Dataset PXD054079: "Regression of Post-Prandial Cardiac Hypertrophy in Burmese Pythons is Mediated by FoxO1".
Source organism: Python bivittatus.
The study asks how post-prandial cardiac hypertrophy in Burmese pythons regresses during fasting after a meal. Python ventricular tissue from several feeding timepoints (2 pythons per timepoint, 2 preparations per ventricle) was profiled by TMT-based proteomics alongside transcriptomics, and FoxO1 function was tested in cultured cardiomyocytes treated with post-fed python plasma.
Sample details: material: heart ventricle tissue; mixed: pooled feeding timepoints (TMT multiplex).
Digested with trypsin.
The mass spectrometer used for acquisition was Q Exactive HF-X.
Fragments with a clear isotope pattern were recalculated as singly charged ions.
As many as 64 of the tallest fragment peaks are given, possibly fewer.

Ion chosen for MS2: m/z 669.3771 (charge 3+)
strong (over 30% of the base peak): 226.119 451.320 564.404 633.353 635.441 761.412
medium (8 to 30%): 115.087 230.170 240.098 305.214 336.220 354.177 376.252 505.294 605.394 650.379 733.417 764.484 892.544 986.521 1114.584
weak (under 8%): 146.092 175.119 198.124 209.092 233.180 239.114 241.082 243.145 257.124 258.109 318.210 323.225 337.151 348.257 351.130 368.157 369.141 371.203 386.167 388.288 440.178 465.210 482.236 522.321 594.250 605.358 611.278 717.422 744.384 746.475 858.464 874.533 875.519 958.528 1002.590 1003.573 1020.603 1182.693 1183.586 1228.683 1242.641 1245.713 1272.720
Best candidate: (+304.21)-AEQQPQQQEAIK(+304.21) (firm)
Formula: C74[13C]14H146N20[15N]4O28 | Mass error: +0.3 ppm | Matched intensity: 78% | Cleavages seen: 11 of 11 | Protein: Band 4.1-like protein 3 isoform X1 (EPB41L3, A0A9F5MRV5) | Location: 956-967
Fragment annotation: {"internal-QP-CO": 198.124, "internal-QP": 226.119, "internal-EQ-H2O": 240.098, "internal-QQ": 257.124, "internal-EQ": 258.109, "cleaved tag": 305.214, "a(1)": 348.257, "internal-QQP": 354.177, "internal-EQQ-H2O": 368.157, "b(1)": 376.252, "internal-EQQ": 386.167, "y(1)": 451.320, "internal-QQPQ": 482.236, "b(2)": 505.294, "y(2)": 564.404, "a(3)": 605.358, "internal-PQQQE": 611.278, "b(3)": 633.353, "y(3)": 635.441, "a(4)": 733.417, "b(4)-NH3": 744.384, "y(4)-H2O": 746.475, "b(4)": 761.412, "y(4)": 764.484, "b(5)": 858.464, "y(5)-H2O": 874.533, "y(5)-NH3": 875.519, "y(5)": 892.544, "a(6)": 958.528, "b(6)": 986.521, "y(6)-H2O": 1002.590, "y(6)-NH3": 1003.573, "y(6)": 1020.603, "b(7)": 1114.584, "y(8)-NH3": 1228.683, "b(8)": 1242.641, "y(8)": 1245.713}